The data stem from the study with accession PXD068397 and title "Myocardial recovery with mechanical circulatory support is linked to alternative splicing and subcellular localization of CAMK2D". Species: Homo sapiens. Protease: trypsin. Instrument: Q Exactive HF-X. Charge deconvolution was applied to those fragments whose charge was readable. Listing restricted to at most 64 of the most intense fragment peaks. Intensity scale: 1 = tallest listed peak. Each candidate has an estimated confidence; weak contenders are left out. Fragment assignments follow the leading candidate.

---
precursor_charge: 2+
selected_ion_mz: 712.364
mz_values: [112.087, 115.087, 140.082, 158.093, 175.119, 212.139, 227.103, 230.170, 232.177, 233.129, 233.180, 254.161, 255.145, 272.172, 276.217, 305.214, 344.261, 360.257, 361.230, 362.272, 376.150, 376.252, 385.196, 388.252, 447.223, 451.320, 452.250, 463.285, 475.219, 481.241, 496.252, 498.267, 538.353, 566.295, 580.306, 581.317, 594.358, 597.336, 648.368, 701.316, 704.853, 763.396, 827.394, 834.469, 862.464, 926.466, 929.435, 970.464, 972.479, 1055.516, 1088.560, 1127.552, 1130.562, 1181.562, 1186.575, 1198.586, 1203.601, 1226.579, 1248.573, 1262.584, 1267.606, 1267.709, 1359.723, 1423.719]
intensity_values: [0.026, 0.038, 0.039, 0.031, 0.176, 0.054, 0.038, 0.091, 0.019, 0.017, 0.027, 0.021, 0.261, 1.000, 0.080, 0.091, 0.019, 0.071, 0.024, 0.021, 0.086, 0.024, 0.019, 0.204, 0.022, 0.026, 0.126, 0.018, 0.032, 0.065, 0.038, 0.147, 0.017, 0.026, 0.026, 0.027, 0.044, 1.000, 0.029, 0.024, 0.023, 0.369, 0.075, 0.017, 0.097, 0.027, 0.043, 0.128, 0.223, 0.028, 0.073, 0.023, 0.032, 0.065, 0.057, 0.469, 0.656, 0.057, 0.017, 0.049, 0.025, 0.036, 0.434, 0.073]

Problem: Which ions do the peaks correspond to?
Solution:
- 112.087: immonium R-NH3
- 158.093: y1-NH3
- 175.119: y1
- 227.103: internal-PE
- 254.161: y2-H2O
- 255.145: y2-NH3
- 272.172: y2
- 305.214: tag ion
- 376.150: internal-PYD
- 452.250: b1
- 475.219: internal-PYDV
- 481.241: y4-NH3
- 498.267: y4
- 580.306: y5-NH3
- 597.336: y5
- 648.368: b3-CH4SO
- 701.316: internal-PYDVPE
- 763.396: b4-CH4SO
- 827.394: b4
- 862.464: b5-CH4SO
- 926.466: b5
- 972.479: y8
- 1088.560: b7-CH4SO
- 1423.719: prec

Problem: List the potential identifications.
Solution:
  (tmtpro)-M(ox)PYDVPEPR: 0.99

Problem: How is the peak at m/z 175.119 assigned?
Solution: It is y1 at m/z 175.119: the last residue (R), charge 1+.